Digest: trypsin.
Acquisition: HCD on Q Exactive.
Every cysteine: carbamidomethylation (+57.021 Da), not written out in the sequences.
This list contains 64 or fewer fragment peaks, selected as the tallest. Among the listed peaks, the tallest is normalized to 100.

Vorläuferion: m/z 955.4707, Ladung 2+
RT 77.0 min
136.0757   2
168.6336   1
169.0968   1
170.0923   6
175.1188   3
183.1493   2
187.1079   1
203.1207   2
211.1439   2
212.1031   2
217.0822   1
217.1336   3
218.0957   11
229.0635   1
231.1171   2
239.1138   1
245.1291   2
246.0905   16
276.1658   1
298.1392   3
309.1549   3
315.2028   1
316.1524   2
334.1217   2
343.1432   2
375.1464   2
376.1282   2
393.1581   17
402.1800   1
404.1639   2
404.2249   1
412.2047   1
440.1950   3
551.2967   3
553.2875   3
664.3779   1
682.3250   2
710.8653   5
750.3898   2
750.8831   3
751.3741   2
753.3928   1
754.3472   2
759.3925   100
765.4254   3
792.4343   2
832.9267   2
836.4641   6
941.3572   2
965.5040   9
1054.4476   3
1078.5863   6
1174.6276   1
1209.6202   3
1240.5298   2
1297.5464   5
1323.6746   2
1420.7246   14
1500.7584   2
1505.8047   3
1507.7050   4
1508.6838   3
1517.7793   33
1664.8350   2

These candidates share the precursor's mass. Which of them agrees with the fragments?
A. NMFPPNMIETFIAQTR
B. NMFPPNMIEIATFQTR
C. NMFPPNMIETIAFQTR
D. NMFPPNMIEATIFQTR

D.

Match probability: 99%
Fragment annotation: 759.3925 is y13++, 1517.7793 is y13, 393.1581 is b3, 246.0905 is b2, 1420.7246 is y12, 218.0957 is a2, 965.5040 is y8, 1078.5863 is y9, 836.4641 is y7, 710.8653 is y12++, 1209.6202 is y10, 750.8831 is y13-NH3++, 765.4254 is y6, 309.1549 is internal PPN, 551.2967 is y4, 440.1950 is internal PPNM, 217.1336 is internal FP-CO, 175.1188 is y1, 1323.6746 is y11, 376.1282 is b3-NH3, 212.1031 is internal PN, 343.1432 is internal PNM, 375.1464 is b3-H2O, 832.9267 is y14++, 682.3250 is internal PPNMIE, 245.1291 is internal FP, 750.3898 is y13-H2O++, 1664.8350 is y14, 1500.7584 is y13-NH3, 664.3779 is y5, 404.2249 is y3, 229.0635 is b2-NH3, 276.1658 is y2
Likely also present: VMGNPIGWLQEMCMSR/2 at m/z 954.93, with 231.1171 is b2, 402.1800 is b4, 941.3572 is y7, 1054.4476 is y8, 1240.5298 is y9, 1297.5464 is y10